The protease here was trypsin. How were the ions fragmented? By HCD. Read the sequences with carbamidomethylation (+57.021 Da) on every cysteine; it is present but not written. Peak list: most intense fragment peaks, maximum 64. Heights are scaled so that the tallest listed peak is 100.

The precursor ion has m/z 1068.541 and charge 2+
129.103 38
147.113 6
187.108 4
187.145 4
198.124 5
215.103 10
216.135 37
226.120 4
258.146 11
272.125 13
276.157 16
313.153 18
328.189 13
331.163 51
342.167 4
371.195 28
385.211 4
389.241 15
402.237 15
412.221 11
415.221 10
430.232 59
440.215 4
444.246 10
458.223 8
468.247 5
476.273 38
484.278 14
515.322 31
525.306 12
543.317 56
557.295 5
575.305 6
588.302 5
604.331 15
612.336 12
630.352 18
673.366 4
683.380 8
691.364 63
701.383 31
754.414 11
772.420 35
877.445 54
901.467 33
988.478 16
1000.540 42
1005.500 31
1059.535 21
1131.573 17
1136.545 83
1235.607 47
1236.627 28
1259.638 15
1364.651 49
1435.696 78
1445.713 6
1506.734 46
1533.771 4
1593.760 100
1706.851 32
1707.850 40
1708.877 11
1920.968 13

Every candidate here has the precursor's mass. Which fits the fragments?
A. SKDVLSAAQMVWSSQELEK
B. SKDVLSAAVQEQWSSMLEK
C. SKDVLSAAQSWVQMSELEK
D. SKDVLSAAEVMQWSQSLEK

It is D, SKDVLSAAEVMQWSQSLEK. Matched ions (b and y): 16 for A, 16 for B, 16 for C and 27 for D.

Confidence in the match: 99%
Peak labels:
* 129.103 = y1-H2O
* 147.113 = y1
* 187.108 = internal-DV-CO
* 198.124 = b2-H2O
* 215.103 = internal-DV
* 216.135 = b2
* 258.146 = y2-H2O
* 272.125 = internal-AAE
* 276.157 = y2
* 313.153 = b3-H2O
* 328.189 = internal-DVL
* 331.163 = b3
* 371.195 = internal-AAEV
* 389.241 = y3
* 402.237 = a4
* 412.221 = b4-H2O
* 415.221 = internal-DVLS
* 430.232 = b4
* 476.273 = y4
* 515.322 = a5
* 525.306 = b5-H2O
* 543.317 = b5
* 604.331 = y5
* 612.336 = b6-H2O
* 630.352 = b6
* 683.380 = b7-H2O
* 691.364 = y6
* 701.383 = b7
* 754.414 = b8-H2O
* 772.420 = b8
* 877.445 = y7
* 901.467 = b9
* 988.478 = y8-NH3
* 1000.540 = b10
* 1005.500 = y8
* 1059.535 = prec-H2O 2+
* 1131.573 = b11
* 1136.545 = y9
* 1235.607 = y10
* 1259.638 = b12
* 1364.651 = y11
* 1435.696 = y12
* 1445.713 = b13
* 1506.734 = y13
* 1593.760 = y14
* 1706.851 = y15
* 1707.850 = y15 isotope